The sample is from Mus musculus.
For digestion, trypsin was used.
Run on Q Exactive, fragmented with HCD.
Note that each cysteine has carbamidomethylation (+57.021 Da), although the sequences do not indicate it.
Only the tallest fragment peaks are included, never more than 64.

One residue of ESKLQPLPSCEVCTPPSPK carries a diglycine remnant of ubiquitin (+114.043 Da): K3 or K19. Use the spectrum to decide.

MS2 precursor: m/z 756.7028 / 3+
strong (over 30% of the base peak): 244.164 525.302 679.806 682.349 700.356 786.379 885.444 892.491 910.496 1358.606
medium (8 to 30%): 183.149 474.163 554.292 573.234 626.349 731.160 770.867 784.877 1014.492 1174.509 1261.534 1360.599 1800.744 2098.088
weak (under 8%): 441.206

Evidence: y5 at 525.302, y12(2+) at 679.806 and y12 at 1358.606. Fits K3. Does not fit K19. The modification is located at K3, i.e. ESK[GG]LQPLPSCEVCTPPSPK.

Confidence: confident
Ions assigned: y12 = 1358.606, y5 = 525.302, y12(2+) = 679.806, y7 = 786.379, b7 = 910.496, y2 = 244.164, b5 = 700.356, y8 = 885.444, b5-H2O = 682.349, b7-H2O = 892.491, b4-H2O = 554.292, int. PSCE = 474.163, y6 = 626.349, y9 = 1014.492, y14(2+) = 784.877, y10 = 1174.509, int. PSCEV = 573.234, b3-H2O = 441.206